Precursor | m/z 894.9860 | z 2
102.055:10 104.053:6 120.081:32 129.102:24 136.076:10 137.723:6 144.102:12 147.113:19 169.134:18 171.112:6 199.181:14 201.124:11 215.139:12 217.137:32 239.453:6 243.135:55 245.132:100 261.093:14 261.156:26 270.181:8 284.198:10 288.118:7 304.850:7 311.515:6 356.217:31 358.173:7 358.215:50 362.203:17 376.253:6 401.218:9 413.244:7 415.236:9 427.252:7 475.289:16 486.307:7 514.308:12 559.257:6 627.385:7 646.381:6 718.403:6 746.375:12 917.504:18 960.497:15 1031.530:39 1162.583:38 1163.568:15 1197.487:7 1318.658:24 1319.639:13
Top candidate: LMLLGVMATINQELDK (high)
Modifications: none | Formula: C78H137N19O24S2 | Calculated monoisotopic mass: 1787.9525 Da | Precursor error: +2.7 ppm | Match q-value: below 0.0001 | Source protein: Translation initiation factor IF-2 (infB, P17889) | Position in protein: 163-178 | Species: Bacillus subtilis | Order not shown by the fragments: L1-M2, G5-V6, T9-I10, N11-D15
Peak assignments: 245.13 (b2+) | 243.14 (internal EL) | 358.22 (b3+) | 1031.53 (y9+) | 1162.58 (y10+) | 217.14 (a2+) | 129.10 (y1-H2O+) | 1318.66 (y12+) | 147.11 (y1+) | 960.50 (y8+) | 746.38 (y6+) | 215.14 (internal TI) | 102.06 (imm. E) | 284.20 (internal LLG) | 415.24 (internal MLLG) | 401.22 (internal LGVM) | 270.18 (internal LGV) | 627.39 (b6+) | 104.05 (imm. M) | 171.11 (internal LG)

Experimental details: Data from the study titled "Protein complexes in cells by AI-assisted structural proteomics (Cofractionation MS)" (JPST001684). The sample analysed here came from Bacillus subtilis subsp. subtilis str. 168. Sample details: strain: 168. The protease used was trypsin. Tandem mass spectra were obtained on Q Exactive.